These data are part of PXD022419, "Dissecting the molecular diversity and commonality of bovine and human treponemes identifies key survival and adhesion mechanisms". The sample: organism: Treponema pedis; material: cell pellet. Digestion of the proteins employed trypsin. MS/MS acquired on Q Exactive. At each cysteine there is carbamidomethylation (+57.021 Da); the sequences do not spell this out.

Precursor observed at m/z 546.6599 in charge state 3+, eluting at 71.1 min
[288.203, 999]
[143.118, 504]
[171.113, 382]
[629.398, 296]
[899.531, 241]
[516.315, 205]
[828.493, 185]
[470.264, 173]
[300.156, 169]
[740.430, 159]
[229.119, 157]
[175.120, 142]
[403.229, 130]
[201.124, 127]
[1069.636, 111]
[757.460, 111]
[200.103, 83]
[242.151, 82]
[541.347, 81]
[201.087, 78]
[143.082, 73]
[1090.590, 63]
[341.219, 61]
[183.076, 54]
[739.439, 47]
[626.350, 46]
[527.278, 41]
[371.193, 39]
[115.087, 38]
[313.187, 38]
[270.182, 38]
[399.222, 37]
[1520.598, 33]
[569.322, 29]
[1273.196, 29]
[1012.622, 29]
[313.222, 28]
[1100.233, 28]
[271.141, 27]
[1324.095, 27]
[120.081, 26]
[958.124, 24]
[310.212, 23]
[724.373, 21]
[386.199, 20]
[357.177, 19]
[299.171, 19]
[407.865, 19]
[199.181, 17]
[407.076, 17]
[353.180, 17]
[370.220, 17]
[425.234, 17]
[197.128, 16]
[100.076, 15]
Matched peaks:
ion	m/z
y1 +R	175.120
y2 +L	288.203
y3 +D	403.229
y4 +I	516.315
y5 +L	629.398
y6 +Q	757.460
y7 +A	828.493
y8 +A	899.531
y9 +I	1012.622
y10 +G	1069.636
b2 +AV	171.113
b3 +V	270.182
b4 +E	399.222
b5 +A	470.264
b6 +V	569.322
b7 +G	626.350
b8 +I	739.439
y3-NH3	386.199
y6-NH3	740.430
a2	143.118
internal-AA-CO	115.087
internal-AA	143.082
internal-EA-H2O	183.076
internal-AQ	200.103
internal-EA	201.087
internal-VE-CO	201.124
internal-VE	229.119
internal-QL	242.151
internal-AAQ	271.141
internal-VEA	300.156
internal-AQL	313.187
internal-AVGI	341.219
internal-EAVG	357.177
Likeliest peptide: AVVEAVGIAAQLIDLR
Probability correct: 99%
Elemental formula: C73H128N20O22 | Monoisotopic mass: 1636.9512 Da | Precursor error: +4.1 ppm | Matched intensity: 89% | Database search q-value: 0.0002 | Protein match: glutamate formimidoyltransferase (TPE_0827, S5ZYW3) | Position in protein: 61-76